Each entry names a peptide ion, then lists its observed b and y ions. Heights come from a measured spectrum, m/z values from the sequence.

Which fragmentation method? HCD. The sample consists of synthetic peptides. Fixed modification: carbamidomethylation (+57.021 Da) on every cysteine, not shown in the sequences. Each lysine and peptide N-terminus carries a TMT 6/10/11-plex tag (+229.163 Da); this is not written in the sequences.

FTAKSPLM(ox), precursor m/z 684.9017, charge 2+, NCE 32
166.053   7 "y1" | 279.137   2 "y2"
376.190   10 "y3" | 377.239   23 "b1"
453.794   20 "b4++" | 463.222   4 "y4"
478.286   13 "b2" | 497.310   47 "b5++"
545.837   4 "b6++" | 549.323   10 "b3"
602.379   100 "b7++" | 820.480   9 "y5"
891.517   6 "y6" | 906.581   11 "b4"
992.565   16 "y7" | 993.613   20 "b5"
1203.750   2 "b7"

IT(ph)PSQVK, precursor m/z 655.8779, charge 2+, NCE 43
343.254   51 "b1" | 376.276   100 "y1"
475.344   31 "y2" | 603.403   23 "y3"
690.435   14 "y4" | 787.488   66 "y5"

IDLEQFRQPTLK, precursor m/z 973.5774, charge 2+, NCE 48
343.254   27 "b1" | 376.276   29 "y1"
458.281   100 "b2" | 489.360   11 "y2"
571.365   19 "b3" | 590.407   4 "y3"
687.460   18 "y4" | 700.408   34 "b4"
815.519   2 "y5" | 828.466   18 "b5"
975.535   4 "b6" | 1131.636   4 "b7"

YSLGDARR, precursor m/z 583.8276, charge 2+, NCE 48
175.119   100 "y1" | 331.220   2 "y2"
393.234   23 "b1" | 402.257   8 "y3"
480.266   22 "b2" | 496.772   3 "b7++"
593.350   7 "b3" | 650.371   7 "b4"
765.398   27 "b5" | 836.435   5 "b6"

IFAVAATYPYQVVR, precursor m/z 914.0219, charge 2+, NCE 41
175.119   65 "y1" | 274.187   10 "y2"
343.254   100 "b1" | 373.256   9 "y3"
490.323   83 "b2" | 501.314   7 "y4"
561.360   84 "b3" | 660.428   58 "b4"
664.378   4 "y5" | 731.465   43 "b5"
761.430   26 "y6" | 802.502   30 "b6"
903.550   20 "b7" | 924.494   13 "y7"
1025.542   9 "y8" | 1066.613   2 "b8"
1096.579   15 "y9" | 1167.616   25 "y10"
1266.684   14 "y11" | 1337.721   15 "y12"
1484.790   22 "y13"

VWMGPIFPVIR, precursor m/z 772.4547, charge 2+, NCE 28
175.119   44 "y1" | 288.203   3 "y2"
329.239   100 "b1" | 484.324   12 "y4"
515.318   37 "b2" | 631.393   4 "y5"
646.358   39 "b3" | 703.380   22 "b4"
841.529   20 "y7" | 898.551   44 "y8"
913.517   14 "b6" | 1029.591   20 "y9"
1060.585   21 "b7" | 1215.671   50 "y10"
1256.706   6 "b9" | 1369.790   7 "b10"

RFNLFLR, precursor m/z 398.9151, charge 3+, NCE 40
175.119   100 "y1" | 193.639   19 "b1++"
218.139   1 "y3++" | 267.173   2 "b2++"
288.203   55 "y2" | 324.195   44 "b3++"
380.737   13 "b4++" | 386.271   4 "b1"
435.271   53 "y3" | 454.271   8 "b5++"
533.340   6 "b2" | 548.355   16 "y4"
647.383   11 "b3" | 662.398   11 "y5"
760.467   8 "b4" | 809.467   17 "y6"
907.535   2 "b5"

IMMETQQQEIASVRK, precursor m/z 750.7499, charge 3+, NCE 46
343.254   97 "b1" | 376.276   100 "y1"
451.803   7 "y6++" | 474.295   90 "b2"
605.335   57 "b3" | 734.378   66 "b4"
789.514   10 "y5" | 835.426   24 "b5"
902.598   11 "y6" | 963.484   16 "b6"
1031.641   7 "y7" | 1091.543   7 "b7"

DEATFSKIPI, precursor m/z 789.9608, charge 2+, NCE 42
229.155   33 "y2" | 345.197   56 "b1"
474.240   52 "b2" | 545.277   37 "b3"
619.345   100 "b7++" | 646.325   43 "b4"
675.887   22 "b8++" | 699.497   2 "y4"
786.529   4 "y5" | 793.393   29 "b5"
880.425   27 "b6" | 933.597   2 "y6"
1237.683   3 "b7"

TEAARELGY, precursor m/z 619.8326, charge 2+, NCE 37
182.081   54 "y1" | 239.103   55 "y2"
331.218   34 "b1" | 352.187   7 "y3"
379.722   64 "b5++" | 444.243   54 "b6++"
460.260   64 "b2" | 500.785   20 "b7++"
529.296   41 "b8++" | 531.298   100 "b3"
602.335   80 "b4" | 637.330   12 "y5"
708.367   18 "y6" | 758.436   4 "b5"
779.405   82 "y7" | 887.478   4 "b6"
908.447   52 "y8" | 1057.584   4 "b8"

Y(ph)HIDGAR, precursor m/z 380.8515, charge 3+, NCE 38
175.119   52 "y1" | 246.156   3 "y2"
303.178   100 "y3" | 305.633   38 "b2++"
334.677   5 "y6++" | 418.204   60 "y4"
419.689   7 "b4++" | 448.199   3 "b5++"
473.200   49 "b1" | 531.289   22 "y5"
610.259   41 "b2"

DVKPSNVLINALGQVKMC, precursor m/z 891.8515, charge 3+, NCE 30
179.048   4 "y1" | 310.089   3 "y2"
345.197   9 "b1" | 401.265   8 "b3++"
444.266   3 "b2" | 447.741   1 "y5++"
476.251   1 "y6++" | 493.308   2 "b5++"
532.793   3 "y7++" | 550.329   19 "b6++"
568.312   2 "y8++" | 599.863   55 "b7++"
625.333   2 "y9++" | 656.405   100 "b8++"
667.347   23 "y3" | 712.948   66 "b9++"
766.415   13 "y4" | 769.969   63 "b10++"
801.523   6 "b3" | 805.488   72 "b11++"
862.030   30 "b12++" | 890.540   11 "b13++"
894.474   8 "y5" | 951.495   47 "y6"
954.570   9 "b14++" | 1004.104   8 "b15++"
1064.579   20 "y7" | 1099.651   2 "b6"
1135.616   8 "y8" | 1165.179   1 "y17++"
1182.733   1 "b16++" | 1198.720   3 "b7"
1249.659   19 "y9" | 1311.804   3 "b8"
1362.744   7 "y10" | 1424.888   2 "b9"
1475.828   3 "y11" | 1538.931   1 "b10"

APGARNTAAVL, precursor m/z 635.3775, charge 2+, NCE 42
132.102   7 "y1" | 231.170   22 "y2"
301.207   100 "b1" | 302.207   8 "y3"
341.714   19 "b5++" | 398.260   2 "b2"
398.735   8 "b6++" | 449.259   10 "b7++"
455.282   12 "b3" | 484.777   26 "b8++"
485.277   11 "y10++" | 520.296   41 "b9++"
526.319   26 "b4" | 569.830   11 "b10++"
682.420   2 "b5" | 744.436   2 "y7"
815.473   1 "y8" | 872.495   3 "y9"
968.547   3 "b8" | 969.548   52 "y10"
1039.585   5 "b9"